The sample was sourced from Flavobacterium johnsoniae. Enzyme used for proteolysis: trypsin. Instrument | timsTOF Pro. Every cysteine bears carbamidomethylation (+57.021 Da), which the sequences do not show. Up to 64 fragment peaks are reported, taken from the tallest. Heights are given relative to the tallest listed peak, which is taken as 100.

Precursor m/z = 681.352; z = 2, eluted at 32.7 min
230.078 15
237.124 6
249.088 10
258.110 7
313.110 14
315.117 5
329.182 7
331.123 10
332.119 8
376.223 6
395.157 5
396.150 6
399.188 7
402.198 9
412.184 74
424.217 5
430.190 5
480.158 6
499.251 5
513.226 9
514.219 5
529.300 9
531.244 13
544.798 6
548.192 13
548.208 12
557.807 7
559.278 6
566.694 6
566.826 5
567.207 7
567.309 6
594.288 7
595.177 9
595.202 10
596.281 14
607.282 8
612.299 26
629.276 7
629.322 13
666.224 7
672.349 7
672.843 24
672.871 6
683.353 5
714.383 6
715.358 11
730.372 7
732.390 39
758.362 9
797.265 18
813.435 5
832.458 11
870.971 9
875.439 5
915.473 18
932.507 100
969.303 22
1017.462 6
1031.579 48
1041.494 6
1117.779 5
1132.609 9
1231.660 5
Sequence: NDTVTVQEVATGK
Probability: 0.99
Mods: none | Elemental formula: C56H96N16O23 | Monoisotopic mass: 1360.6834 Da | Share of listed intensity explained: 62% | Backbone bonds with an ion: 7 of 12 | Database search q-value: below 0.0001 | Precursor neutral mass: 1360.689 Da | Order not shown by the fragments: N1-D2, E8-V9, A10-K13
Annotated peaks:
b2: 230.08
internal QE: 258.11
b3-H2O: 313.11
internal TVQ: 329.18
b3: 331.12
y4: 376.22
a4: 402.20
b4-H2O: 412.18
b4: 430.19
b5-H2O: 513.23
b5-NH3: 514.22
b5: 531.24
y11-H2O++: 557.81
b6-H2O: 612.30
p-H2O++: 672.35
p-NH3++: 672.84
y7-H2O: 714.38
y7-NH3: 715.36
a7: 730.37
y7: 732.39
b7: 758.36
y8-H2O: 813.44
y9-NH3: 915.47
y9: 932.51
y10: 1031.58
y11: 1132.61